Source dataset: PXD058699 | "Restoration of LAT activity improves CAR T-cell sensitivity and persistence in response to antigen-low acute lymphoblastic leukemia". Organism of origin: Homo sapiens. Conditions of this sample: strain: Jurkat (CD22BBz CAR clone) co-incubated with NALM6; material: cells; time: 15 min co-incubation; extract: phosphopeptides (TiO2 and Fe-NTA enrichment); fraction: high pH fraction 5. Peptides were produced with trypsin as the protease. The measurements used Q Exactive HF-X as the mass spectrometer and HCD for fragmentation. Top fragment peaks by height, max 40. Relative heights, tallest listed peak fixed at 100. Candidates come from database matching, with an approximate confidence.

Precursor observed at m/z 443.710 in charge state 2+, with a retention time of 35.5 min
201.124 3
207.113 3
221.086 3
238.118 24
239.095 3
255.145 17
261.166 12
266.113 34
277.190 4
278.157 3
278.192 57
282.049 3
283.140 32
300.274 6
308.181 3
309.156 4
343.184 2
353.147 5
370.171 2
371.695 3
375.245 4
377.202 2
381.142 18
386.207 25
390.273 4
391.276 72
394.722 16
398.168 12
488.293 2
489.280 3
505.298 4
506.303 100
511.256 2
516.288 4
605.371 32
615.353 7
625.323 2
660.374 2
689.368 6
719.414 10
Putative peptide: S[Phospho]NVDIPR[Label:13C(6)]
P(correct): 99%
Alternative assignments: none found
Mods: phosphorylation on S1 and a heavy SILAC label on R7 | Calculated mass: 885.4053 Da | Matched intensity: 64% | Bonds covered: 5 of 6 | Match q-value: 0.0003 | Taxon: Homo sapiens | Order not fixed by the main ion series: P6-R7
Fragment matches:
mz,ion
278.192,y2
391.276,y3
506.303,y4
605.371,y5
719.414,y6
282.049,b2
261.166,y2-17
488.293,y4-18
489.280,y4-17
283.140,b3-98
398.168,b4-98
511.256,b5-98
394.722,parent-98^2